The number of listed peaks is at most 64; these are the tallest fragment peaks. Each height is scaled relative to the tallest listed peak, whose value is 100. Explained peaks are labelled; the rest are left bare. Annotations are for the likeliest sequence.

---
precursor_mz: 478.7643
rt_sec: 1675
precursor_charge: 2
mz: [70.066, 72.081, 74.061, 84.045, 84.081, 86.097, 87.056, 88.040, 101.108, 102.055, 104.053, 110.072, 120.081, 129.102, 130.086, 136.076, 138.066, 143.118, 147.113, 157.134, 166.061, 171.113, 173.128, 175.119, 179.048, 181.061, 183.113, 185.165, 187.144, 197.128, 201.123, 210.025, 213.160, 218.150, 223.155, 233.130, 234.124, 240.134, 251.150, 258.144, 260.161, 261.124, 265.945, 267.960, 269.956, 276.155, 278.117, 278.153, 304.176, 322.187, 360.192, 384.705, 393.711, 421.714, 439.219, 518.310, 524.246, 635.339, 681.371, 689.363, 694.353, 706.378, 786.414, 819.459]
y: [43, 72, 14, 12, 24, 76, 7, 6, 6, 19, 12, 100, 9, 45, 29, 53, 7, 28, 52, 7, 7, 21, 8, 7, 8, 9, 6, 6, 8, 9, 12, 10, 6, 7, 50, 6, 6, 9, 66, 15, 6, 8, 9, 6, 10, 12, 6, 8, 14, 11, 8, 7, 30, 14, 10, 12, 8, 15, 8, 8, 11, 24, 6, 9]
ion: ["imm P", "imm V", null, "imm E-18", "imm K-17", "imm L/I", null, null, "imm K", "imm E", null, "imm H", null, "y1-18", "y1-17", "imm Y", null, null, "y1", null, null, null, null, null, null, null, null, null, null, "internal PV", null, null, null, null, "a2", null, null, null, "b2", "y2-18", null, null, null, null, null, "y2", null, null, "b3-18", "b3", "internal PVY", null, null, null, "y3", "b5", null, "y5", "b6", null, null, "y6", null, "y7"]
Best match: HLAPVYEK, firm, 99%
Modifications: none | Elemental formula: C45H69N11O12 | Monoisotopic mass: 955.5127 Da | Species: Porites lobata | Observed mass: 955.514 Da | Stretches of unproven order: P4-V5

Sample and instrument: Taxon: Porites lobata. Sample conditions: material: coral fragment; extract: host S9 post-mitochondrial protein fraction, tryptic digest. Cleavage enzyme: trypsin. Mass spectrometer: Q Exactive. Fragmentation method: HCD.